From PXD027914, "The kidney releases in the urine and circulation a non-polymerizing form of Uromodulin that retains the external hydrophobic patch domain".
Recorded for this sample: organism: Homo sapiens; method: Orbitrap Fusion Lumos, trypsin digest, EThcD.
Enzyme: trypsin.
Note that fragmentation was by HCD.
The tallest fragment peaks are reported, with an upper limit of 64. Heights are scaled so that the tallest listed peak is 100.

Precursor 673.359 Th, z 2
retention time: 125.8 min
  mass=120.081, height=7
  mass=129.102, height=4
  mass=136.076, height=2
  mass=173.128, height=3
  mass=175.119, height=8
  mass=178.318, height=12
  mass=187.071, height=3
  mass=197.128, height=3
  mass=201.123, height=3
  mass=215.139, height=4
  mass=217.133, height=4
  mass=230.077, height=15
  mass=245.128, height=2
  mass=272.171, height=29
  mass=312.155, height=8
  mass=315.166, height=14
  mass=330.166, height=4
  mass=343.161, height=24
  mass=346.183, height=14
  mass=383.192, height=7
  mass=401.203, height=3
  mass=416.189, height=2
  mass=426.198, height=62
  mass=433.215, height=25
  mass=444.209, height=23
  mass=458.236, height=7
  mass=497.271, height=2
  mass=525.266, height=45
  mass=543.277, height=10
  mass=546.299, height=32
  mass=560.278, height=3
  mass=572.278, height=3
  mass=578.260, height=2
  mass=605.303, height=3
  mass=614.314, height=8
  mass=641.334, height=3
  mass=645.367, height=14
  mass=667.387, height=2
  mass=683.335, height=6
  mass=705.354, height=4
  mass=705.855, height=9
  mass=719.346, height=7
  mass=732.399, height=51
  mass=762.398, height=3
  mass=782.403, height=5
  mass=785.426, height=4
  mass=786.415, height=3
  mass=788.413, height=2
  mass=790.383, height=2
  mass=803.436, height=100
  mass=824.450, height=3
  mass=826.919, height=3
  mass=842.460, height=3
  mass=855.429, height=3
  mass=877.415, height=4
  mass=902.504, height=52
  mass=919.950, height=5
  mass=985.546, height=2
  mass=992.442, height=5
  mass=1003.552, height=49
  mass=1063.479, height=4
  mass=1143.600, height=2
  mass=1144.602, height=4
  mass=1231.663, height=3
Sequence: (carb)-ADLTVASVLSGNR, 90%
Modifications: carbamylation on the N-terminus; Elemental formula: C55H96N18O21; Share of listed intensity explained: 78%; Backbone bonds with an ion: 11 of 12; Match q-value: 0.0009; Precursor neutral mass: 1344.703 Da; Residues the ladder does not order: G11-N12
Peak identities:
803.436	y8
426.198	b4-H2O
902.504	y9
732.399	y7
1003.552	y10
525.266	b5-H2O
546.299	y5
433.215	y4
343.161	b3
444.209	b4
230.077	b2
315.166	a3
346.183	y3
645.367	y6
543.277	b5
175.119	y1
312.155	internal DLT-H2O
614.314	b6
683.335	b7-H2O
782.403	b8-H2O
330.166	internal DLT
785.426	y8-H2O
215.139	internal LT
197.128	internal LT-H2O
173.128	internal TV-CO
201.123	internal TV
1231.663	y12
786.415	y8-NH3
985.546	y10-H2O
416.189	y4-NH3